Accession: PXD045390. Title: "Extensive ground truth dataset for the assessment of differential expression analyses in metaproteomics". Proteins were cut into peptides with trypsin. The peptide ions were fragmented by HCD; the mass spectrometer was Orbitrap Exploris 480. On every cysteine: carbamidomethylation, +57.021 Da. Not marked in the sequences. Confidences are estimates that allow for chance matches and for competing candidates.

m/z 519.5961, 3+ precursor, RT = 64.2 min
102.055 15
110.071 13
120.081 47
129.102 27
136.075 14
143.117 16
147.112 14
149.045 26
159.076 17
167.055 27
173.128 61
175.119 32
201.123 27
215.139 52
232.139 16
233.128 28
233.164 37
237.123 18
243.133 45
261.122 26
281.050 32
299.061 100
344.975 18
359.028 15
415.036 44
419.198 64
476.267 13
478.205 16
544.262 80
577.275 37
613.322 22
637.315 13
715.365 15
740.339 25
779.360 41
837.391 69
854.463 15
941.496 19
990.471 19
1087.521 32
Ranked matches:
- LEAGVPN[+0.9840]DAAEWKR, tentative
Explained peaks: 175.119 [y1] | 990.471 [y8] | 1087.521 [y9] | 544.262 [y9++] | 243.133 [b2] | 779.360 [b8-H2O] | 215.139 [a2] | 102.055 [Imm-E]